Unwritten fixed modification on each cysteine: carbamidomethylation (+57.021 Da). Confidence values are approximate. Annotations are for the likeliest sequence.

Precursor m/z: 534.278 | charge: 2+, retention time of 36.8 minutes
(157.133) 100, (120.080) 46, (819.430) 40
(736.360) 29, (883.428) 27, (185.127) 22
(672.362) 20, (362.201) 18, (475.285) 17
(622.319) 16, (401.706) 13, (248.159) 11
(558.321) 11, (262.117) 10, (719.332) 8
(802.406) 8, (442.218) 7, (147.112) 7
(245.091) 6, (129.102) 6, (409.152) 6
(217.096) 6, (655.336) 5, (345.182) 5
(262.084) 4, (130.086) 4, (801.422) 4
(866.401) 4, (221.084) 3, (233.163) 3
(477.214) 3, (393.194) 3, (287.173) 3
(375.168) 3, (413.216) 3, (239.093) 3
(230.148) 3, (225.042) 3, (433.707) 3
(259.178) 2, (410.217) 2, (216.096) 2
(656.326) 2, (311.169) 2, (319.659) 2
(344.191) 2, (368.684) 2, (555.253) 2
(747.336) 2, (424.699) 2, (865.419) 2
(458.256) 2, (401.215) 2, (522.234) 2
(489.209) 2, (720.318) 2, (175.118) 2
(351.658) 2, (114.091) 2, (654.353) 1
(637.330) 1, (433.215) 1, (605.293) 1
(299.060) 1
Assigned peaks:
147.11,y1
248.16,y2
362.20,y3
475.29,y4
622.32,y5
736.36,y6
368.68,y6 2+
883.43,y7
442.22,y7 2+
185.13,b2
129.10,y1-H2O
130.09,y1-NH3
230.15,y2-H2O
344.19,y3-H2O
458.26,y4-NH3
558.32,y5-CH4SO
605.29,y5-NH3
672.36,y6-CH4SO
719.33,y6-NH3
819.43,y7-CH4SO
865.42,y7-H2O
866.40,y7-NH3
410.22,y7-CH4SO 2+
433.22,y7-H2O 2+
433.71,y7-NH3 2+
157.13,a2
216.10,int(NT)
262.08,int(NM(ox))
262.12,int(FN)
375.17,int(NM(ox)L)
409.15,int(FNM(ox))
489.21,int(NM(ox)LN)
522.23,int(IFNM(ox))
120.08,F immonium
Leading candidate: AIFNM(ox)LNTK (0.99)
Elemental formula: C47H78N12O14S
Monoisotopic mass: 1066.5481 Da
Intensity explained: 82%
Bond coverage: 7 of 8
Source protein: Caspase-1 (CASP1, P29466)
Residues: 260-268

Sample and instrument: The material is from Homo sapiens. Ion dissociation was performed by HCD.